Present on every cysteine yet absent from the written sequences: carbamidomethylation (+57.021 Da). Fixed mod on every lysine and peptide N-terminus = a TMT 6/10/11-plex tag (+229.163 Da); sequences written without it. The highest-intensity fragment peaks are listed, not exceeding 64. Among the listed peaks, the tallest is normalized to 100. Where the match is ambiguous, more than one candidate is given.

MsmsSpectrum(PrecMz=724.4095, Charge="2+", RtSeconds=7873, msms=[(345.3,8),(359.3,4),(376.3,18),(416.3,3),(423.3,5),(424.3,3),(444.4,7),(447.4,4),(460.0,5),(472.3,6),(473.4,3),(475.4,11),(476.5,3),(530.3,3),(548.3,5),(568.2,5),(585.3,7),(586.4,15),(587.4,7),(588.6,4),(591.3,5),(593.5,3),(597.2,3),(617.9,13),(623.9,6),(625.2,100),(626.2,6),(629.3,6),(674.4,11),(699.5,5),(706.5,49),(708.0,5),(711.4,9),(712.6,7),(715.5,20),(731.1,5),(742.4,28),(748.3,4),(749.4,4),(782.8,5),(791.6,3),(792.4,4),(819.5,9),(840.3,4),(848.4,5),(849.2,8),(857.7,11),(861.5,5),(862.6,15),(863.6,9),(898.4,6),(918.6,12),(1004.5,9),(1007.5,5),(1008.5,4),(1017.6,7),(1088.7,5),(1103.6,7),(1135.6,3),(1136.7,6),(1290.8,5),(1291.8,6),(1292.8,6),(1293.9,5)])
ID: DVFDLVVANAR [confident]
Modified residues: only the fixed ones
Formula: C62[13C]4H107N16[15N]O19
Precursor mass error: +0.7 ppm
Intensity explained: 32%
Cleavages seen: 8 of 10
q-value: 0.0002
Protein match: 5'-nucleotidase (PAPYR_6480, A0ABQ8UFC8)
Location: 260-270
Organism: Paratrimastix pyriformis
Order not shown by the fragments: N9-R11
Marked peaks:
345.3: b1
416.3: a2
444.4: b2
530.3: y5
591.3: b3
706.5: b4
715.5: precursor-H2O^2
742.4: y7
819.5: b5
857.7: y8
918.6: b6
1004.5: y9
1017.6: b7
1088.7: b8
1103.6: y10

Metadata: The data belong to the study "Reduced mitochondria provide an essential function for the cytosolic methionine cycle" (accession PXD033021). Material from Paratrimastix pyriformis was analysed. Conditions of this sample: material: cells; tmt channels: differential centrifugation subcellular fractions (LOPIT). Protein digestion was performed with trypsin. Spectra from Orbitrap Fusion, fragmentation method CID. Fragment m/z values are accurate only to about 0.5.